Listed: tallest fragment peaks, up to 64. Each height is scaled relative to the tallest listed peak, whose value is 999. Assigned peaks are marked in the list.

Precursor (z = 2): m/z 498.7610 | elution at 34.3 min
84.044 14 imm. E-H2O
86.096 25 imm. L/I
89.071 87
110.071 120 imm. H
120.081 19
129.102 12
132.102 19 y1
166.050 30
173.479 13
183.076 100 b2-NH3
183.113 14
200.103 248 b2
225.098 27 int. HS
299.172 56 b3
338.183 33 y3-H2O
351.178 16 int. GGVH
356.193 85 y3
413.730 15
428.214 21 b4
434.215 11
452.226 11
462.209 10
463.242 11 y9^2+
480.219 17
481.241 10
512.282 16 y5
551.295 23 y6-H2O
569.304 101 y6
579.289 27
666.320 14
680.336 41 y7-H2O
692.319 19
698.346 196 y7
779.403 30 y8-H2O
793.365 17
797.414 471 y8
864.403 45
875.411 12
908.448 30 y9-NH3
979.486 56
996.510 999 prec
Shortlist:
1) AQVEGGVHSL | 0.99
Monoisotopic mass: 995.5036 Da
Mass error: +3.8 ppm
Backbone bonds with an ion: 7 of 9
Source protein: Inosine-5'-monophosphate dehydrogenase 2 (IMPDH2, P12268)
Location: 497-506
Protein's organism: Homo sapiens
Residues the ladder does not order: G6-V7, H8-S9

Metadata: The sample was obtained from Homo sapiens. Note that the peptides were measured with no protease digestion. The instrument in this experiment was Orbitrap Fusion.